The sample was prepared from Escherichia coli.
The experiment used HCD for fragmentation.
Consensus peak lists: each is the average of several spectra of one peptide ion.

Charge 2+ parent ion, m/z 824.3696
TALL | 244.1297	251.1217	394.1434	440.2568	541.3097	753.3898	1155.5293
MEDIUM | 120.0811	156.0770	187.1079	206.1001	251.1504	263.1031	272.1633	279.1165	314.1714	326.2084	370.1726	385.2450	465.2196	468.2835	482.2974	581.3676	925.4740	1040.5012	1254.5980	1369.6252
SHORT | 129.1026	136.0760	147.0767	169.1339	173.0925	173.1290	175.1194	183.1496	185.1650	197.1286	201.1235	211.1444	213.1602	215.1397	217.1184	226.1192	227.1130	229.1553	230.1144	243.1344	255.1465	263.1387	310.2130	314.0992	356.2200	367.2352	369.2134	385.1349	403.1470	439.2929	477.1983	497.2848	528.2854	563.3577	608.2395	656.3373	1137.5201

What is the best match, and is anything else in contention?
1. MFDVDDTAPDTPAPR (prob. 0.99)

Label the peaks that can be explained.
175.12 (y1+), 541.31 (y5+), 656.34 (y6+), 753.39 (y7+), 925.47 (y9+), 1040.50 (y10+), 1155.53 (y11+), 1254.60 (y12+), 1369.63 (y13+), 279.12 (b2+), 394.14 (b3+), 608.24 (b5+), 255.15 (y2-NH3+), 1137.52 (y11-H2O+), 251.12 (a2+), 173.09 (int TA), 263.10 (int FD), 403.15 (int DDTA), 477.20 (int FDVD), 120.08 (imm F)

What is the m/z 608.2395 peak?
At m/z 608.2395: b5+, corresponding to the first 5 residues (MFDVD), charge 1+.

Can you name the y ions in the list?
y1, y5, y6, y7, y9, y10, y11, y12 and y13.

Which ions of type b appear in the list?
b2, b3 and b5.